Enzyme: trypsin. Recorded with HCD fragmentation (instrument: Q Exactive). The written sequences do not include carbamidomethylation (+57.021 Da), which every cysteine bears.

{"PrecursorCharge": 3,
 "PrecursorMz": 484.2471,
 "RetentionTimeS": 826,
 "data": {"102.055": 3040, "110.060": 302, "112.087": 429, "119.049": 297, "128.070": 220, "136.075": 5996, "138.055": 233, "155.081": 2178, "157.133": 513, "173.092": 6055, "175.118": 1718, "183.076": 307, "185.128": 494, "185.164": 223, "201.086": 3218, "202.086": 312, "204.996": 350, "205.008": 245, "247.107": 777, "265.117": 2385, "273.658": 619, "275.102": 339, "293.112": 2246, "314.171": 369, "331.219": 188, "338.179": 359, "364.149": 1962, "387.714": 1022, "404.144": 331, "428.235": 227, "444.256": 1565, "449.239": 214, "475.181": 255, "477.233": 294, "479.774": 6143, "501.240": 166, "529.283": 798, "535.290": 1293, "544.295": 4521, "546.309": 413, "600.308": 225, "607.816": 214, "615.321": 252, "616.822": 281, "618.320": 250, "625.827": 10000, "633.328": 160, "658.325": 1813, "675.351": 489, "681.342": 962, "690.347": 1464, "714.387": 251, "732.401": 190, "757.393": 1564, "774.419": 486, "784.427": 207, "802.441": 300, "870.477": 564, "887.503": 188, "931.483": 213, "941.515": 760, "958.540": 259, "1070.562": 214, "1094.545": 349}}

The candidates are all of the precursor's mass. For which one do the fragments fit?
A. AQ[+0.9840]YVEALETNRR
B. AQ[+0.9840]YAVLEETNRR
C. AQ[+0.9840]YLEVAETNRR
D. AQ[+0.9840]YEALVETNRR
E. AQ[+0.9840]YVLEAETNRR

Answer D: AQ[+0.9840]YEALVETNRR. A count of matched b and y ions gives 11 for A, 11 for B, 12 for C, 17 for D and 11 for E.

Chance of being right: 99%
Annotation:
102.055	imm E
112.087	imm R-NH3
136.075	imm Y
157.133	int. AL-CO
173.092	a2
175.118	y1
183.076	b2-H2O
185.128	int. AL
201.086	b2
265.117	int. Q[+0.9840]Y-CO
273.658	y4++
293.112	int. Q[+0.9840]Y
314.171	int. EAL
331.219	y2
338.179	y5++
364.149	b3
387.714	y6++
428.235	y3-NH3
444.256	y7++
475.181	b4-H2O
477.233	int. YEAL
479.774	y8++
501.240	int. ETNR
529.283	y4-NH3
535.290	y9-H2O++
544.295	y9++
546.309	y4
616.822	y10-H2O++
625.827	y10++
658.325	y5-NH3
675.351	y5
681.342	y11-H2O++
690.347	y11++
757.393	y6-NH3
774.419	y6
870.477	y7-NH3
887.503	y7
941.515	y8-NH3
958.540	y8
1070.562	y9-NH3